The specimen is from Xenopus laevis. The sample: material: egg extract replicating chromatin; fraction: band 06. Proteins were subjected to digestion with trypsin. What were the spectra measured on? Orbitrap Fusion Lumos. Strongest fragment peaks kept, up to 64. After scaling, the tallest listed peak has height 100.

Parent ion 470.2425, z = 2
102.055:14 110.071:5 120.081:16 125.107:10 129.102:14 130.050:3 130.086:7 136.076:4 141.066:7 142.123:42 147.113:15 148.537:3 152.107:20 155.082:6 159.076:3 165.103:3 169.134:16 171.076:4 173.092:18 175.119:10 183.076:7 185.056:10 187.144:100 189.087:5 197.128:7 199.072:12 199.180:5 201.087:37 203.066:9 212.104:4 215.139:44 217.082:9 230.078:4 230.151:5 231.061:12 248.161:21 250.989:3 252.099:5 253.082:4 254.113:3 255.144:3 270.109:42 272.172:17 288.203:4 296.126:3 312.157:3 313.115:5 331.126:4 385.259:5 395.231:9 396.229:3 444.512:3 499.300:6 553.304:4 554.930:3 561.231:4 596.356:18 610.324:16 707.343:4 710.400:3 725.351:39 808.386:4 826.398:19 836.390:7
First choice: LTDGGTFTK
Estimated probability: 99%
Intensity explained: 50%; Precursor neutral mass: 938.470 Da; Order not shown by the fragments: G5-T6
Marked peaks: {"y1+": 147.11, "y2+": 248.16, "y3+": 395.23, "y5+": 553.30, "y6+": 610.32, "y7+": 725.35, "y8+": 826.40, "b2+": 215.14, "y1-H2O+": 129.10, "y1-NH3+": 130.09, "y2-H2O+": 230.15, "y7-H2O+": 707.34, "y8-H2O+": 808.39, "b2-H2O+": 197.13, "b3-H2O+": 312.16, "a2+": 187.14, "int(GT-H2O)": 141.07, "int(GT)": 159.08, "int(TD-CO)": 189.09, "int(TD-H2O)": 199.07, "int(TD)": 217.08, "int(DGG)": 230.08, "int(TDGG)": 331.13, "F immonium": 120.08}